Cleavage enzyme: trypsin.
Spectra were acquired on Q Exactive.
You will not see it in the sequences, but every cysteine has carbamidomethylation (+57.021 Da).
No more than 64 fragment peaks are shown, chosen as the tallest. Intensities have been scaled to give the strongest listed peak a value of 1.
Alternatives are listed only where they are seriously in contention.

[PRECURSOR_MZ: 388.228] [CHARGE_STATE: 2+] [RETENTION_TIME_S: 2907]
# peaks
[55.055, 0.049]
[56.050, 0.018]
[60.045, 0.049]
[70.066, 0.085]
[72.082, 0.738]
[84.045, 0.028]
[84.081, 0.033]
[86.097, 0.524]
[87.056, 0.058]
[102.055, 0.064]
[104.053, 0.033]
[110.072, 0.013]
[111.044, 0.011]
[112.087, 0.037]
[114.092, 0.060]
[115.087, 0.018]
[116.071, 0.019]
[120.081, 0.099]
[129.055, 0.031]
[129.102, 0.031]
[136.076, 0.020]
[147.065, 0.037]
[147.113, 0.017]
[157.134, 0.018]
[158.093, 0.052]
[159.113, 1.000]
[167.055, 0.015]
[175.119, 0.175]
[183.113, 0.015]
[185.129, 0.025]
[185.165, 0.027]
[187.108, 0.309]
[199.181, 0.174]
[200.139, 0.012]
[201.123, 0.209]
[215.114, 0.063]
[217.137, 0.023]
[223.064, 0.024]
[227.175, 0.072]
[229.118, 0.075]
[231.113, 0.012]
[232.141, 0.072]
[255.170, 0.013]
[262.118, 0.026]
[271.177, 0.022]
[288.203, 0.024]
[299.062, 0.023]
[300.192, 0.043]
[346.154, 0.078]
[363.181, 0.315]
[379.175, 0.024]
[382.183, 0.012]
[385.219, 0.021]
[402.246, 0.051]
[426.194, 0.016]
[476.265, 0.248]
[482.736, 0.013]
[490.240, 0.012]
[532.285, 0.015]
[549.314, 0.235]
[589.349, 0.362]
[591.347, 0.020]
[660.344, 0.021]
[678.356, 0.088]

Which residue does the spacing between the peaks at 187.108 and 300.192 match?
The step is 113.084; leucine or isoleucine (L/I) has residue mass 113.084 and matches it.

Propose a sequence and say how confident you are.
SVLIMGR, probability 0.99

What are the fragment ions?
y1 +R: 175.12
y2 +G: 232.14
y3 +M: 363.18
y4 +I: 476.27
y5 +L: 589.35
b2 +SV: 187.11
b3 +L: 300.19
y1-NH3: 158.09
y2-NH3: 215.11
y3-NH3: 346.15
a1: 60.05
a2: 159.11
internal-LI-CO: 199.18
internal-LI: 227.18
imm V: 72.08
imm L/I: 86.10
imm M: 104.05
imm R-NH3: 112.09